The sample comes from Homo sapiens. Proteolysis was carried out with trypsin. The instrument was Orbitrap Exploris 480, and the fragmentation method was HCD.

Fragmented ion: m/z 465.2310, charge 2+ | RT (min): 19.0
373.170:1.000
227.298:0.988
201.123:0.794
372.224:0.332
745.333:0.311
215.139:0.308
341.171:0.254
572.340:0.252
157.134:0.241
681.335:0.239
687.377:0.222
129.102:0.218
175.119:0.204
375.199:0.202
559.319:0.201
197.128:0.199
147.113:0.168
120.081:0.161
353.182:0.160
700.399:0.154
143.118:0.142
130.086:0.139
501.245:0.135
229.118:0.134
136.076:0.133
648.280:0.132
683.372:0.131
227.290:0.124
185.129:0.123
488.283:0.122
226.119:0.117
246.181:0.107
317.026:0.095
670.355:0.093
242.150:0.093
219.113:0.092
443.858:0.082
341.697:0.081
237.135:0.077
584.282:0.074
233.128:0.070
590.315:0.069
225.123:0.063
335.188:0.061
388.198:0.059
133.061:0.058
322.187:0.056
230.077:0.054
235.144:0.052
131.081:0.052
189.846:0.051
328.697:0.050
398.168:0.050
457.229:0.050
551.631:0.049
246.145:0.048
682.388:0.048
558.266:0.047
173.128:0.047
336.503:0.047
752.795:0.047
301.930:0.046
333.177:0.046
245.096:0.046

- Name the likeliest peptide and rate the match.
  LAPM(ox)YYR - good

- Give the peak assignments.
  immonium Y 136.076, a2+ 157.134, y1+ 175.119, b2+ 185.129, y5-CH4SO++ 341.171, y5++ 373.170, y3+ 501.245, y4-CH4SO+ 584.282, y4+ 648.280, y5-CH4SO+ 681.335, y5+ 745.333

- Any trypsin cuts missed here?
  Missed cleavages: none.

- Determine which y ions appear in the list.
  y1, y3, y4 and y5.

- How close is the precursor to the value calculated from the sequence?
  theoretical_mz=465.2311; error=-0.2 ppm.

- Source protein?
  Ras-related protein Rab-5A (RAB5A, P20339), residues 85 to 91 (shared; other genes: 4).